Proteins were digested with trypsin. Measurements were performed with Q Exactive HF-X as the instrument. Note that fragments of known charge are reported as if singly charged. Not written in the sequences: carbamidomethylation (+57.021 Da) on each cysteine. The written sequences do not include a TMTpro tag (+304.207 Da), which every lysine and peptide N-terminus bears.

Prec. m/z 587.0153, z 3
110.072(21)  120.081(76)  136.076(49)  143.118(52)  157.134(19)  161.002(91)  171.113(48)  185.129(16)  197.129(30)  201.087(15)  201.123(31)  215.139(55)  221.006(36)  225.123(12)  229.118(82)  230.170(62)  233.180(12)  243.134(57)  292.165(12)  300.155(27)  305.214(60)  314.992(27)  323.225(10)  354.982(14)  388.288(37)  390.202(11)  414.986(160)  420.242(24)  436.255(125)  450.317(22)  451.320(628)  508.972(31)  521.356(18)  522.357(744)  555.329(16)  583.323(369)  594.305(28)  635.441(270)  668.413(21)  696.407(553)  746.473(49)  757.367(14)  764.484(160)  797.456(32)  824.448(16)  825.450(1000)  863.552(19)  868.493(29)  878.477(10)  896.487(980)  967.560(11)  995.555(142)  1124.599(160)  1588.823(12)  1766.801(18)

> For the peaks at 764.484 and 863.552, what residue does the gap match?
Taking the difference yields 99.068, in agreement with valine (V), residue mass 99.068.

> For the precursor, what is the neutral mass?
The m/z less the proton mass (1.00728), all multiplied by 3, is 1758.024 Da.

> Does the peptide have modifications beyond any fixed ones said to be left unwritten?
No, none.

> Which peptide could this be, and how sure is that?
MFLEAVELAK 99%

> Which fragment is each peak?
451.320 [y1]; 522.357 [y2]; 635.441 [y3]; 764.484 [y4]; 863.552 [y5]; 436.255 [b1]; 583.323 [b2]; 696.407 [b3]; 825.450 [b4]; 896.487 [b5]; 995.555 [b6]; 1124.599 [b7]; 746.473 [y4-18]; 878.477 [b5-18]; 555.329 [a2]; 668.413 [a3]; 797.456 [a4]; 868.493 [a5]; 967.560 [a6]; 143.118 [internal AV-28]; 157.134 [internal LA-28]; 171.113 [internal AV]; 185.129 [internal LA]; 201.087 [internal EA]; 201.123 [internal VE-28]; 215.139 [internal LE-28]; 225.123 [internal LE-18]; 229.118 [internal VE]; 243.134 [internal LE]; 300.155 [internal EAV]; 390.202 [internal FLE]; 120.081 [immonium F]; 305.214 [intact tag]

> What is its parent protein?
Alpha-aminoadipic semialdehyde dehydrogenase (ALDH7A1, A0A9F2KV25), residues 384 to 393.

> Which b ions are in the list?
b1, b2, b3, b4, b5, b6 and b7.

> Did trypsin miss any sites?
None.